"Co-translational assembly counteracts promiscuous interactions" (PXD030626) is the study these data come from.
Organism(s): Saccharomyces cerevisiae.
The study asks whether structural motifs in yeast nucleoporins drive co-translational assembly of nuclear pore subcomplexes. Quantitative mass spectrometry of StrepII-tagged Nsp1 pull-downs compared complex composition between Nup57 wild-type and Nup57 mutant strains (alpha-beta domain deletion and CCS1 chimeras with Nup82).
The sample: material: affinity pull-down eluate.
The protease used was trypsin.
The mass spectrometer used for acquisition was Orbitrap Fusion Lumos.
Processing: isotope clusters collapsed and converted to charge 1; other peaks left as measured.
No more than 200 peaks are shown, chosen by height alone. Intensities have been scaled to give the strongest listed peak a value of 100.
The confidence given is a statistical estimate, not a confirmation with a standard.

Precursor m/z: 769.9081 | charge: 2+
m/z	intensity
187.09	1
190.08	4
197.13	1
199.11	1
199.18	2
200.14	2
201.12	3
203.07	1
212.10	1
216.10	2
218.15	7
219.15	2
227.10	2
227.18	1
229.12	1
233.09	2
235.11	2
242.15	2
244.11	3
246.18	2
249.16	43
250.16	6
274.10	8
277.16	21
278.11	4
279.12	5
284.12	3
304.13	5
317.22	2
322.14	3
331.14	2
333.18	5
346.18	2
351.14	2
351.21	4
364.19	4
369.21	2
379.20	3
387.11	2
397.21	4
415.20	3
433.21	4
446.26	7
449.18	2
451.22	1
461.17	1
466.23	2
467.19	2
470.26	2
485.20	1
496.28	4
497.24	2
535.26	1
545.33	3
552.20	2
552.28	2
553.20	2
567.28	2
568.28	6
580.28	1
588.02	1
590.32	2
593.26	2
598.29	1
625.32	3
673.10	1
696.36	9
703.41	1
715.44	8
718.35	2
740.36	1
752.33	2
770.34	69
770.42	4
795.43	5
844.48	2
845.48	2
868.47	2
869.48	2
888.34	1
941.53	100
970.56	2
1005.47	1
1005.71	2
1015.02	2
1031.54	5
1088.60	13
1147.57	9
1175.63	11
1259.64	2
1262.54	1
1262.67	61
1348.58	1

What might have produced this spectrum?
YISSFPEGLVEAVK
Conf.: almost certain, 99%
Also possible: -

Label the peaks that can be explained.
ion	m/z
int. PE-CO	199.11
int. IS	201.12
int. PE	227.10
int. VE	229.12
int. SF	235.11
y2	246.18
a2	249.16
a2 isotope	250.16
b2	277.16
int. PEG	284.12
int. SSF-H2O	304.13
y3	317.22
int. SSF	322.14
b3-H2O	346.18
b3	364.19
int. PEGL	397.21
b4-H2O	433.21
y4	446.26
b4	451.22
int. PEGLV	496.28
y5	545.33
b5-H2O	580.28
b5	598.29
int. PEGLVE	625.32
y7	715.44
y8	844.48
y8 isotope	845.48
y9	941.53
y10	1088.60
y11	1175.63
y12	1262.67

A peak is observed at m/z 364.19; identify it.
For m/z 364.19, the assignment is b3: the first 3 residues (YIS), charge 1+.

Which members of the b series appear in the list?
b2, b3, b4 and b5.